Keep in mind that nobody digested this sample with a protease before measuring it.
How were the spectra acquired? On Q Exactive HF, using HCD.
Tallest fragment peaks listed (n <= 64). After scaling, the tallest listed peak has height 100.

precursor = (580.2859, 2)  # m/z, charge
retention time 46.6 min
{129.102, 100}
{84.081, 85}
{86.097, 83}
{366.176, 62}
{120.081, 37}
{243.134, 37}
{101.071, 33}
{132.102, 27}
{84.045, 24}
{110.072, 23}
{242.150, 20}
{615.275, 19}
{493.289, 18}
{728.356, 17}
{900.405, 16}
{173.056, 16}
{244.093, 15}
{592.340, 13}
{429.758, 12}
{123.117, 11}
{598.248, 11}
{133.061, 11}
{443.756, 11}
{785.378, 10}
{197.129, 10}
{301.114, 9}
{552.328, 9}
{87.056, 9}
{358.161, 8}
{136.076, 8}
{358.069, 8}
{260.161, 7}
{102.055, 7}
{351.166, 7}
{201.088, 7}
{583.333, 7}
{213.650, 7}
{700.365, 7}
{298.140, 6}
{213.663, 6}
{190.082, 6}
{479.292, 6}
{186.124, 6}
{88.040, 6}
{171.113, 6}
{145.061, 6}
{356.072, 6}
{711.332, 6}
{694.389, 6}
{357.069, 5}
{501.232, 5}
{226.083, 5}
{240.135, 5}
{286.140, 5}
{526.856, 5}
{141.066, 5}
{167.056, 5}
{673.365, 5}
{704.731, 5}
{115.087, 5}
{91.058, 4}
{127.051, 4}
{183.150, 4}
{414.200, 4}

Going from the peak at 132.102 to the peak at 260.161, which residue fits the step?
Between the peaks lies a gap of 128.059, matching glutamine (Q), for which the residue mass is 128.059.

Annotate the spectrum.
y1+ (132.102); y2+ (260.161); b4+ (501.232); b5+ (615.275); b6+ (728.356); b7+ (785.378); b8+ (900.405); y2-H2O+ (242.150); y2-NH3+ (243.134); y3-NH3+ (358.161); y4-H2O+ (414.200); b2-H2O+ (240.135); b5-NH3+ (598.248); b6-NH3+ (711.332); a6+ (700.365); int IGD (286.140); int GDQ (301.114); imm(E-H2O) (84.045); imm(K-NH3) (84.081); imm(L/I) (86.097); imm(N) (87.056); imm(D) (88.040); imm(Q) (101.071); imm(E) (102.055)

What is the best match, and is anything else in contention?
KENENIGDQL
Match confidence: 0.99
Alternative assignments: none close

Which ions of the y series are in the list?
y1 and y2.

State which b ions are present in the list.
b4, b5, b6, b7 and b8.

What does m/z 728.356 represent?
Assignment for m/z 728.356: b6+, i.e. the first 6 residues (KENENI), charge 1+.